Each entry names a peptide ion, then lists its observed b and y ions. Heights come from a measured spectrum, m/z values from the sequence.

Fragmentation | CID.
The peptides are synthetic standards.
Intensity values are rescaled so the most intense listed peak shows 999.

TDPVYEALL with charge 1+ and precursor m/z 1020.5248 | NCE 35
576.266,"30" <b5>
608.329,"20" <y5>
705.309,"80" <b6>
776.346,"300" <b7>
804.450,"90" <y7>
889.430,"999" <b8>

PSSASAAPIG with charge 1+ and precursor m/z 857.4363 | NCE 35
286.176,"30" <y3>
343.161,"30" <b4>
357.213,"40" <y4>
430.193,"50" <b5>
501.230,"110" <b6>
515.282,"20" <y6>
572.267,"999" <b7>
586.320,"20" <y7>
669.320,"50" <b8>
673.352,"30" <y8>
782.404,"509" <b9>

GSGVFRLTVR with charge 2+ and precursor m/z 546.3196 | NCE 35
175.119,"577" <y1>
202.082,"28" <b3>
274.187,"141" <y2>
301.151,"98" <b4>
322.714,"28" <y5++>
375.235,"239" <y3>
396.248,"56" <y6++>
445.782,"56" <y7++>
448.219,"28" <b5>
474.293,"127" <y8++>
488.319,"506" <y4>
517.809,"127" <y9++>
604.320,"225" <b6>
644.420,"28" <y5>
717.404,"113" <b7>
791.489,"56" <y6>
818.452,"267" <b8>
890.557,"225" <y7>
917.520,"999" <b9>

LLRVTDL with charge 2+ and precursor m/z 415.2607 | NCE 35
132.102,"210" <y1>
227.175,"210" <b2>
241.676,"50" <b4++>
247.129,"470" <y2>
292.200,"10" <b5++>
302.177,"30" <y5++>
348.177,"110" <y3>
349.713,"709" <b6++>
358.719,"60" <y6++>
383.277,"290" <b3>
447.245,"110" <y4>
482.345,"170" <b4>
583.393,"659" <b5>
603.346,"809" <y5>
698.420,"999" <b6>
716.430,"180" <y6>

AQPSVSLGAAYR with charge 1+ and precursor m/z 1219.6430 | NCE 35
384.188,"10" <b4>
409.219,"70" <y3>
480.257,"70" <y4>
483.256,"40" <b5>
537.278,"180" <y5>
570.288,"30" <b6>
650.362,"240" <y6>
683.372,"310" <b7>
737.394,"240" <y7>
740.394,"110" <b8>
811.431,"180" <b9>
836.462,"290" <y8>
882.468,"220" <b10>
923.495,"80" <y9>
1020.547,"999" <y10>
1045.531,"210" <b11>
1148.606,"60" <y11>